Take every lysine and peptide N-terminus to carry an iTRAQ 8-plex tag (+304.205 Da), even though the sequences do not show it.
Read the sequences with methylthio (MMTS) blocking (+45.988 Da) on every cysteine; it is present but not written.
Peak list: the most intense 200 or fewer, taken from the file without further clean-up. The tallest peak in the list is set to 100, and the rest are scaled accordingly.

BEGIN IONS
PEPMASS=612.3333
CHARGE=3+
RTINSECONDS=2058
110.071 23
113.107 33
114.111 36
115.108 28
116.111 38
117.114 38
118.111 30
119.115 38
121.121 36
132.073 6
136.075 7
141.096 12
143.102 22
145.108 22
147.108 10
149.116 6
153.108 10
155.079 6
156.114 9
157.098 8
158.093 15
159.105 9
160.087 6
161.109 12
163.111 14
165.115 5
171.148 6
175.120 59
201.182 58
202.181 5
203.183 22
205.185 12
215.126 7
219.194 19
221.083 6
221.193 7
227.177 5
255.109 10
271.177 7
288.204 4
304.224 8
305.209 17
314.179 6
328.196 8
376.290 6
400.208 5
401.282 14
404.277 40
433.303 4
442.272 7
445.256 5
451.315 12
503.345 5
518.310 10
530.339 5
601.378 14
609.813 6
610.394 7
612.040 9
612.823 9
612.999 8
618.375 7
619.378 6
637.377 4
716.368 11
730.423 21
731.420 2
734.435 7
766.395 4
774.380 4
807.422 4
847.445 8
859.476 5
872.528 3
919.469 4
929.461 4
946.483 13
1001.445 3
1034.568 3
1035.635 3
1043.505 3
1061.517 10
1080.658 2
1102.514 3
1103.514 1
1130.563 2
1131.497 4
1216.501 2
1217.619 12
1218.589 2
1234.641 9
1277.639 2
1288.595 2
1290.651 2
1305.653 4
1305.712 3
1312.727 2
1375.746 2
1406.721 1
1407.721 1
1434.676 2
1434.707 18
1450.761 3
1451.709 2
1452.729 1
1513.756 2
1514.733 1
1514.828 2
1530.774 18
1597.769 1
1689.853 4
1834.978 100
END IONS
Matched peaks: 175.12 y1 +R | 288.20 y2 +I | 401.28 y3 +I | 530.34 y4 +E | 601.38 y5 +A | 730.42 y6 +E | 946.48 y8 +SE | 1061.52 y9 +D | 1217.62 y10 +R | 716.37 y12 2+ +VD | 404.28 b1 +V | 503.35 b2 +V | 618.38 b3 +D | 445.26 b5 2+ +RD | 1234.64 b8 +SEE | 1305.65 b9 +A | 1434.71 b10 +E | 158.09 y1-NH3 | 271.18 y2-NH3 | 929.46 y8-NH3 | 1043.51 y9-H2O | 1530.77 b11-NH3 | 376.29 a1 | 1406.72 a10 | 1834.98 p | 113.11 reporter ion | 114.11 reporter ion | 115.11 reporter ion | 116.11 reporter ion | 117.11 reporter ion | 118.11 reporter ion | 119.12 reporter ion | 121.12 reporter ion | 731.42 y6 isotope | 1407.72 a10 isotope
Hits: {"VVDRDSEEAEIIR": "almost certain, 99%"}
Mods: only the fixed ones
Theoretical neutral mass: 1833.9739 Da
Mass error: +2.3 ppm
Intensity explained: 55%
Bond coverage: 11 of 12
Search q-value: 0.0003
Taxon: Homo sapiens
Neutral mass: 1833.978 Da

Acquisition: The origin of the sample is Homo sapiens. Recorded for this sample: strain: Calu-3; material: cells. Cleavage enzyme: trypsin. Spectra from TripleTOF 5600.